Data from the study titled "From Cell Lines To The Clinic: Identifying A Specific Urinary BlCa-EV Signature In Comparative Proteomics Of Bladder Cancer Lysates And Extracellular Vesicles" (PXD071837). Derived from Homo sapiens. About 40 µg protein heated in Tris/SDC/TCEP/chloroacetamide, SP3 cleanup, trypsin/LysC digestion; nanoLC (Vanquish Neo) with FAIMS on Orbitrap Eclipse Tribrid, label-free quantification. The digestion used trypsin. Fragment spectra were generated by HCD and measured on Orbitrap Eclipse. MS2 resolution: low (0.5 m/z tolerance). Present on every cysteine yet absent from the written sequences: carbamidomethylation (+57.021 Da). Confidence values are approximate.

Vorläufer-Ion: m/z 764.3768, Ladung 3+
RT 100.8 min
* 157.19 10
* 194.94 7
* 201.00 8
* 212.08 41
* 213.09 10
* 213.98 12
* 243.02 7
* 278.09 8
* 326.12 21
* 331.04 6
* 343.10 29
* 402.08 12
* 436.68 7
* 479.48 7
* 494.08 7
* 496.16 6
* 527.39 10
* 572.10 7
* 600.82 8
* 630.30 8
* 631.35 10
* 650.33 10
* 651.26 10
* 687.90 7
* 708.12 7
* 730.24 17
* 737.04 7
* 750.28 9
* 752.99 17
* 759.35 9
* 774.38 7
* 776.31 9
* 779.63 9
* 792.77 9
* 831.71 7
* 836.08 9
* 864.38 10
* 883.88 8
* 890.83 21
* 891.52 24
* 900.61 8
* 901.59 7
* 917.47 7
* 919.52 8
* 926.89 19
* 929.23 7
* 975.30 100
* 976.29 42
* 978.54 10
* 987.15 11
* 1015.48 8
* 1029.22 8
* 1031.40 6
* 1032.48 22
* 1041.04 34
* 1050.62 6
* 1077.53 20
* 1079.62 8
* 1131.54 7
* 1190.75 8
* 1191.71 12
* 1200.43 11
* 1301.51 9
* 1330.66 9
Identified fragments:
- 194.94: b2-NH3
- 212.08: b2
- 278.09: y2
- 326.12: b3-NH3 or y5++
- 343.10: b3
- 494.08: b5-NH3
- 650.33: y5
- 687.90: b12++
- 792.77: y13++
- 890.83: y15++
- 917.47: y8
- 926.89: y16++
- 975.30: y17++
- 1031.40: y18-H2O++
- 1077.53: y9
- 1190.75: y10
Plausible peptides:
1. NPMPAPVEHQICPAVCVLMK (99%)
Modifications: only the fixed ones | Mass error: -0.4 ppm | Share of listed intensity explained: 38% | Cleavages seen: 10 of 19 | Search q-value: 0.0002 | From protein: Adenomatous polyposis coli protein (APC, P25054)